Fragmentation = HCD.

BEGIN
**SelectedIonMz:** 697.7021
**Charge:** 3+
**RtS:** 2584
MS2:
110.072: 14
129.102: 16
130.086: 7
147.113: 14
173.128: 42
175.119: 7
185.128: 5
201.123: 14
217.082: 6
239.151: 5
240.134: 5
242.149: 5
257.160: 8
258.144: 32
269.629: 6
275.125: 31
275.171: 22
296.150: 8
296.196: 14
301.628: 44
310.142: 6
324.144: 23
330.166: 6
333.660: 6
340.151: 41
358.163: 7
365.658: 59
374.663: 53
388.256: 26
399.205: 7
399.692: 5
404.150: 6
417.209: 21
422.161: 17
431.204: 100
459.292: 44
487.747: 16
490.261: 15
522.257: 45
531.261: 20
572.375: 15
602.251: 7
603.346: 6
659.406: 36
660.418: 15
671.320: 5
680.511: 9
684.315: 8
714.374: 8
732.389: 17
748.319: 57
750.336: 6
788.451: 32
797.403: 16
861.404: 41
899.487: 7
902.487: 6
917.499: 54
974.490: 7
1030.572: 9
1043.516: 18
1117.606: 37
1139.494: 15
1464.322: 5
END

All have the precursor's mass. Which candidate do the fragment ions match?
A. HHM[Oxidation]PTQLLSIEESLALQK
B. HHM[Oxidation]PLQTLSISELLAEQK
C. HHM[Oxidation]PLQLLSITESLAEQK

Candidate A: HHM[Oxidation]PTQLLSIEESLALQK. Ion matches (b and y): 19 for A, 12 for B and 4 for C.

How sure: 0.99
Assigned peaks:
b7 2+ 431.20
b6-H2O 2+ 365.66
b6 748.32
y8 917.50
b6 2+ 374.66
b9-H2O 2+ 522.26
b5-H2O 2+ 301.63
y4 459.29
int LS-CO 173.13
b7 861.40
y10 1117.61
y6 659.41
y7 788.45
y2-NH3 258.14
b2 275.13
y3 388.26
y2 275.17
b9 2+ 531.26
b9-H2O 1043.52
b3 422.16
b7-CH4SO 797.40
y1-H2O 129.10
b8 2+ 487.75
y5 572.38
immonium H 110.07
int LS 201.12
y1 147.11
y9 1030.57
y2-H2O 257.16
y8-H2O 899.49
b5-H2O 602.25
b3-CH4SO 358.16
y1-NH3 130.09
b8 974.49
b3-H2O 404.15
int ES 217.08
int SIE 330.17
int LA 185.13
int QL 242.15